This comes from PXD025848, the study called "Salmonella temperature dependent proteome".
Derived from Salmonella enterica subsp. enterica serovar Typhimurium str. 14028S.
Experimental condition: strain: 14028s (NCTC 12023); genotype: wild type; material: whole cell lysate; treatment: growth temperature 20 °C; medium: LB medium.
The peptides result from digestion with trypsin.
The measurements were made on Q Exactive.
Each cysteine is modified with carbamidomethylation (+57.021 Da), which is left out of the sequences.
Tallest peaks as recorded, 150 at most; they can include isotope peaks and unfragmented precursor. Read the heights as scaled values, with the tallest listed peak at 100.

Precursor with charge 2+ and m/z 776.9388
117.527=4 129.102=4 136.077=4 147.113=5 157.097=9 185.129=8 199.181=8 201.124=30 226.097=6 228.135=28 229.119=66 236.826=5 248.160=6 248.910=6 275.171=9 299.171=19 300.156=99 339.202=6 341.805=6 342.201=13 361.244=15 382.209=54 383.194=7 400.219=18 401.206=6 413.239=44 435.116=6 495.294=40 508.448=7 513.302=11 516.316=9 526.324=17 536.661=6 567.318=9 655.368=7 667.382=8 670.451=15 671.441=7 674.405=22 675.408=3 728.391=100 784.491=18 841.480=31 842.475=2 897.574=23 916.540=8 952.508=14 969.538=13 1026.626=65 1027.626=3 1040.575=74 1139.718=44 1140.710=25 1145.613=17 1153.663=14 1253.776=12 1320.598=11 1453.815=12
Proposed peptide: (+43.01)-LAATIAQLPDQIGAK, fairly confident
Chemical formula: C68H117N19O22; Monoisotopic mass: 1551.8621 Da; Share of listed intensity explained: 44%; Bonds covered: 11 of 14; Residues the ladder does not order: P9-D10, Q11-I12, G13-A14
Annotation:
129.102	a1
147.113	y1
157.097	b1
185.129	int(IA)
201.124	y2-NH3
228.135	b2
275.171	y3
299.171	b3
339.202	int(QLP)
382.209	b4-H2O
400.219	b4
495.294	b5-H2O
513.302	b5
516.316	y5
728.391	y7
841.480	y8
842.475	y8 isotope
952.508	y9-NH3
969.538	y9
1040.575	y10
1153.663	y11